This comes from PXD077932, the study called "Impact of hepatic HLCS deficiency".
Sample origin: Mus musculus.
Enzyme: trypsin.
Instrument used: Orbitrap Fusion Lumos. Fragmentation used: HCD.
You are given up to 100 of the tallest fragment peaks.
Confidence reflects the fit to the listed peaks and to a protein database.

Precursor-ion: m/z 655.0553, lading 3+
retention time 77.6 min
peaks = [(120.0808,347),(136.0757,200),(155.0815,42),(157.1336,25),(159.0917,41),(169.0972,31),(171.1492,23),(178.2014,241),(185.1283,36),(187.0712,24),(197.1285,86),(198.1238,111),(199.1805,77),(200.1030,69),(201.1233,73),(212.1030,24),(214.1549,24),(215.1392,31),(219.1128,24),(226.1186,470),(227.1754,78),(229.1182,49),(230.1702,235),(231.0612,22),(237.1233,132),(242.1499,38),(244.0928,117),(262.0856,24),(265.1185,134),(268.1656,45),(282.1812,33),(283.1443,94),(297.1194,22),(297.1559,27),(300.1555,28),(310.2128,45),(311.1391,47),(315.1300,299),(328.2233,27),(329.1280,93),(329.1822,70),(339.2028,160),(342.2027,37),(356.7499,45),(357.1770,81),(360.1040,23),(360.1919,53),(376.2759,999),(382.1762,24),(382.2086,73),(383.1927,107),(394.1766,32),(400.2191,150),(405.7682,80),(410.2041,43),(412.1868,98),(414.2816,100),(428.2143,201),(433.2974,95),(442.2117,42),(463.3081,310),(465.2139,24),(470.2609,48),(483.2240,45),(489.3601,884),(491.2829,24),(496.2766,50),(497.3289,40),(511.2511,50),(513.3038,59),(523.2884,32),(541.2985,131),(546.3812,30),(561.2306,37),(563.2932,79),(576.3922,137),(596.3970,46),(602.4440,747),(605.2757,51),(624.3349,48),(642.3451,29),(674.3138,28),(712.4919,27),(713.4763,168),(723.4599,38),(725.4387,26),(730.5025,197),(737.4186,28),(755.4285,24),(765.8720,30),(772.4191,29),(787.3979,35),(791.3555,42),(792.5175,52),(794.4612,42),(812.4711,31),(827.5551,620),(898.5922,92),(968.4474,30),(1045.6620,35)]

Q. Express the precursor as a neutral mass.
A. 1962.144 Da, calculated as (m/z − 1.00728) × 3.

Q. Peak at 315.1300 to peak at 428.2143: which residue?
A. The two peaks differ by 113.0843; this matches leucine or isoleucine (L/I), residue mass 113.0841.

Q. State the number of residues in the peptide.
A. Peptide length = 16 residues.

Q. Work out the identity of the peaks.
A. 376.28 = y1, 489.36 = y2, 602.44 = y3, 730.50 = y4, 827.56 = y5, 414.28 = y5²⁺, 898.59 = y6, 1045.66 = y7, 200.10 = b3, 315.13 = b4, 428.21 = b5, 541.30 = b6, 755.43 = b8, 712.49 = y4-H2O, 713.48 = y4-NH3, 405.77 = y5-NH3²⁺, 297.12 = b4-H2O, 410.20 = b5-H2O, 523.29 = b6-H2O, 737.42 = b8-H2O, 400.22 = a5, 513.30 = a6, 169.10 = int. AP, 187.07 = int. AD, 197.13 = int. IT-H2O, 198.12 = int. PQ-CO, 199.18 = int. II-CO, 201.12 = int. DI-CO, 214.15 = int. QL-CO, 215.14 = int. IT, 219.11 = int. FA, 226.12 = int. PQ, 227.18 = int. II, 229.12 = int. DI, 237.12 = int. TY-CO, 242.15 = int. QL, 244.09 = int. GAD, 265.12 = int. TY, 283.14 = int. YF-CO, 297.16 = int. APQ, 300.16 = int. ADI, 310.21 = int. IIT-H2O, 311.14 = int. YF, 328.22 = int. IIT, 339.20 = int. PQL, 342.20 = int. DII, 357.18 = int. GADI, 382.18 = int. YFA, 394.18 = int. TYF-H2O, 412.19 = int. TYF, 483.22 = int. TYFA, 491.28 = int. IITY, 120.08 = immonium F, 136.08 = immonium Y, 230.17 = whole tag

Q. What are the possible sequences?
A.
#1 AGADIIITYFAPQLLK[+229.1629] | very high

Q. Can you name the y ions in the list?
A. y1, y2, y3, y4, y5, y6 and y7.

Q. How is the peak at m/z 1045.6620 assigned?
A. The peak at m/z 1045.6620 belongs to y7, i.e. the last 7 residues (FAPQLLK), charge 1+.